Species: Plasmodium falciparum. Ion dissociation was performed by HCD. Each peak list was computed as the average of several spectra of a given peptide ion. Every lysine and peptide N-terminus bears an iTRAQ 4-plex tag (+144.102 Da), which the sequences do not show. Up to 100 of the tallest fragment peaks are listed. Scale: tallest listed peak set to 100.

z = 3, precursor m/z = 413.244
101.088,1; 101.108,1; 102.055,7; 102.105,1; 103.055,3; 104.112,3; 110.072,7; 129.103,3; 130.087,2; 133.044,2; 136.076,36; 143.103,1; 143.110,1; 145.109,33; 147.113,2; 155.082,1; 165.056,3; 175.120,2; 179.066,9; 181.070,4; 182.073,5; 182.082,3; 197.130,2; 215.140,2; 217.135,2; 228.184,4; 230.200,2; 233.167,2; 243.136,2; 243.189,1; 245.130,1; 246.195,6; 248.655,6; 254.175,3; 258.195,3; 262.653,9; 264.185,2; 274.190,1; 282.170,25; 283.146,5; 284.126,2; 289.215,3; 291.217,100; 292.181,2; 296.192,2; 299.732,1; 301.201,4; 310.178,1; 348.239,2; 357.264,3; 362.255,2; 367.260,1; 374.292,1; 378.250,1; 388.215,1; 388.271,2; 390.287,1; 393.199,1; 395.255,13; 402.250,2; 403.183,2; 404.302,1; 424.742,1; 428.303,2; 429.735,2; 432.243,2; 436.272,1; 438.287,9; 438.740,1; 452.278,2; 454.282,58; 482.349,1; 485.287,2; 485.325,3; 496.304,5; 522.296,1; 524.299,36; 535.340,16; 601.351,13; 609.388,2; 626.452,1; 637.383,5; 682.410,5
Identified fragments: 291.22 = y1 +K, 454.28 = y2 +Y, 601.35 = y3 +F, 282.17 = b1 +H, 395.26 = b2 +L, 524.30 = b3 +E, 262.65 = b3^2, 637.38 = b4 +I, 274.19 = y1-17, 436.27 = y2-18, 254.18 = a1, 367.26 = a2, 496.30 = a3, 609.39 = a4, 215.14 = internal-LE-28, 243.14 = internal-LE, 102.06 = imm E, 110.07 = imm H, 136.08 = imm Y, 145.11 = tag ion
Peptide matches: {"HLEIFYK": "99%"}
Monoisotopic mass: 1236.7110 Da | Cleavages seen: 6 of 6 | Protein match: Glycophorin-binding protein 130 (GBP130, Q8I6U8) | Taxon: Plasmodium falciparum